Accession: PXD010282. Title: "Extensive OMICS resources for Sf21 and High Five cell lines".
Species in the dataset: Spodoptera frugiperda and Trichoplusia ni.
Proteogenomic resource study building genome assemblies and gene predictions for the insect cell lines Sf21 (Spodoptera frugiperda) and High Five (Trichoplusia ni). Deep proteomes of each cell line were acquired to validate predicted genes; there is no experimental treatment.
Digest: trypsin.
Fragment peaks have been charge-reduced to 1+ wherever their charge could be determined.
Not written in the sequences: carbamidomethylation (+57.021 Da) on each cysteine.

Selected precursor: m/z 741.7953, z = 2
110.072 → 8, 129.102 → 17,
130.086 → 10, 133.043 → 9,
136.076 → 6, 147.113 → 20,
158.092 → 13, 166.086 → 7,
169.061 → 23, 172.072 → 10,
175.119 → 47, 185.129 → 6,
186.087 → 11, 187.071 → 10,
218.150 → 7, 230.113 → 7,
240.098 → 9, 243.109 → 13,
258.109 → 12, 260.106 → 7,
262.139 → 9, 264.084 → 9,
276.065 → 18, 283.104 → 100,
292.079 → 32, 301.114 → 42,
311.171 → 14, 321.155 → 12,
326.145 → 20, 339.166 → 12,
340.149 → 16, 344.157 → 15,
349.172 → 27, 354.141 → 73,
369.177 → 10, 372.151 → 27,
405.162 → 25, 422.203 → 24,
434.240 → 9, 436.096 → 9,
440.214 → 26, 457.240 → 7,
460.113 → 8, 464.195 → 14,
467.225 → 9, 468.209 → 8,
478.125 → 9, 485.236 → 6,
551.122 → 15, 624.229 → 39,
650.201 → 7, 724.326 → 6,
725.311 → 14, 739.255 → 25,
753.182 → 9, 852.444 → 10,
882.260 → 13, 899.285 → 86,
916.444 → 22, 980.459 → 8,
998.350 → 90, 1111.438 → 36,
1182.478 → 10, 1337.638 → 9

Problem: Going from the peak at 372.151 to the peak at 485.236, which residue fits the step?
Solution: The spacing comes out at 113.085. That corresponds to leucine or isoleucine (L/I), residue mass 113.084.

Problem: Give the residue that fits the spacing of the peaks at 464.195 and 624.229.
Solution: They sit 160.034 apart, and that matches cysteine (C) with carbamidomethylation (residue mass 160.031).

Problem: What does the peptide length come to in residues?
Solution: Residue count: 13.

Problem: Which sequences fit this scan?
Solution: EGNALVCDCDSDK
Certainty: 99%

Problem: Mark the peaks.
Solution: 129.10 -> y1-H2O | 130.09 -> y1-NH3 | 133.04 -> imm C(cam) | 147.11 -> y1 | 158.09 -> NA-CO internal | 169.06 -> b2-H2O | 172.07 -> GN internal | 185.13 -> AL internal | 186.09 -> NA internal | 187.07 -> b2 | 243.11 -> GNA internal | 260.11 -> VC internal | 262.14 -> y2 | 276.07 -> CD internal | 283.10 -> b3-H2O | 301.11 -> b3 | 344.16 -> a4 | 349.17 -> y3 | 354.14 -> b4-H2O | 372.15 -> b4 | 436.10 -> CDC internal | 457.24 -> a5 | 464.20 -> y4 | 467.23 -> b5-H2O | 468.21 -> b5-NH3 | 478.13 -> DCDS internal | 485.24 -> b5 | 551.12 -> CDCD internal | 624.23 -> y5 | 739.26 -> y6 | 882.26 -> y7-NH3 | 899.29 -> y7 | 998.35 -> y8 | 1111.44 -> y9 | 1182.48 -> y10

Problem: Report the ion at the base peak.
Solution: It is b3-H2O at m/z 283.104: the first 3 residues (EGN), charge 1+ after loss of water.